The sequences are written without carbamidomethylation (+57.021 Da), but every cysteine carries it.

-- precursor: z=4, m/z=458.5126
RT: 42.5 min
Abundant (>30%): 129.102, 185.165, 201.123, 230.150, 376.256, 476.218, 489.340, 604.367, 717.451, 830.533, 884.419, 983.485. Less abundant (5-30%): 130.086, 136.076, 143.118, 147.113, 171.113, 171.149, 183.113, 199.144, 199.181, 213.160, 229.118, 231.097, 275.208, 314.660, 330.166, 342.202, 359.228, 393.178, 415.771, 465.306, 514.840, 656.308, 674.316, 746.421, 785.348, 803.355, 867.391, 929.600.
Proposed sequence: KMSEPTEVVILDITKK (prob. 0.99)
Modifications: none; Calculated monoisotopic mass: 1830.0172 Da; Intensity explained: 90%; Protein: Dynein axonemal intermediate chain 2 (DNAI2, Q9GZS0); Order not fixed by the main ion series: K1-E4, P5-T6
Peak identities: 129.10 (y1-H2O) | 130.09 (y1-NH3) | 147.11 (y1) | 171.15 (internal VV-CO) | 185.17 (internal VI-CO) | 199.14 (internal VV) | 201.12 (internal EV-CO) | 213.16 (internal VI) | 229.12 (internal EV) | 230.15 (internal TK) | 231.10 (internal TE) | 275.21 (y2) | 330.17 (internal TEV) | 342.20 (internal ILD) | 359.23 (y6++) | 376.26 (y3) | 393.18 (b7-H2O++) | 415.77 (y7++) | 465.31 (y8++) | 476.22 (b4) | 489.34 (y4) | 514.84 (y9++) | 604.37 (y5) | 656.31 (b6-H2O) | 674.32 (b6) | 717.45 (y6) | 785.35 (b7-H2O) | 803.36 (b7) | 830.53 (y7) | 884.42 (b8-H2O) | 929.60 (y8) | 983.49 (b9-H2O)

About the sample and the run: The origin of the sample is Homo sapiens. Proteolysis was carried out with trypsin. The fragmentation method was HCD.